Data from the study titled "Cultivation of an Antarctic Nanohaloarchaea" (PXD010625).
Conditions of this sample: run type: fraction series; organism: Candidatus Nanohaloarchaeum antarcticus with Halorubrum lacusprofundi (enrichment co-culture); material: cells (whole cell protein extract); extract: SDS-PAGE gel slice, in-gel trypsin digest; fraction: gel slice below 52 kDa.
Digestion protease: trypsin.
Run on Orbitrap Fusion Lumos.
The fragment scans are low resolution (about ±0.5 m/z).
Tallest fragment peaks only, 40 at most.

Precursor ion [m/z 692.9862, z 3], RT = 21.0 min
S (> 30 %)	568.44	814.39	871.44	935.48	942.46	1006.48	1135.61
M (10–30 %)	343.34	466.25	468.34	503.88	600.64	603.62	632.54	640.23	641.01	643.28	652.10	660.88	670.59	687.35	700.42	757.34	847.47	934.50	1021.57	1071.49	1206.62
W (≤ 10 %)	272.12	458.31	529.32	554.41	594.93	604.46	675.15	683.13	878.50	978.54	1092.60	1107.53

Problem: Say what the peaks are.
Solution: 272.12 y2, 343.34 y3, 458.31 y4, 529.32 y5, 643.28 y6, 700.42 y7, 757.34 y8, 814.39 y9, 871.44 y10, 942.46 y11, 1071.49 y12, 600.64 y14(2+), 466.25 b4, 878.50 b10, 935.48 b11, 468.34 b11(2+), 1006.48 b12, 503.88 b12(2+), 1135.61 b13, 568.44 b13(2+), 1206.62 b14, 603.62 b14(2+), 632.54 b15(2+), 660.88 b16(2+), 594.93 b14-H2O(2+), 1107.53 a13, 687.35 parent-H2O(3+)

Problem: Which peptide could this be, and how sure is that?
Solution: RPPDPGGGSGGAEAGGGGNADAPR
Estimated confidence: 99%

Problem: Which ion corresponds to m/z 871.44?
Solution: That peak, m/z 871.44, is y10: the last 10 residues (GGGGNADAPR), charge 1+.

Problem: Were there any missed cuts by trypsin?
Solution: No.

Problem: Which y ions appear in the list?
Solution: y2, y3, y4, y5, y6, y7, y8, y9, y10, y11, y12 and y14.